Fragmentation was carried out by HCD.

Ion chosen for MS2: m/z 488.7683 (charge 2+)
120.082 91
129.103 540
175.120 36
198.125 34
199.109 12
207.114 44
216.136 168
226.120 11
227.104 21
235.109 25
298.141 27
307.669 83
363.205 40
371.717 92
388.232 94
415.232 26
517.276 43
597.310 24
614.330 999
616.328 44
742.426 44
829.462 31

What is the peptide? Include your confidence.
{"FSKPEAAAR": "99%"}

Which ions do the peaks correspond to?
  120.082 imm. F
  175.120 y1
  198.125 int SK-H2O
  199.109 int PE-CO
  207.114 a2
  216.136 int SK
  227.104 int PE
  235.109 b2
  298.141 int PEA
  307.669 y6++
  363.205 b3
  371.717 y7++
  388.232 y4
  415.232 y8++
  517.276 y5
  614.330 y6
  742.426 y7
  829.462 y8

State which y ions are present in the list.
y1, y4, y5, y6, y7 and y8.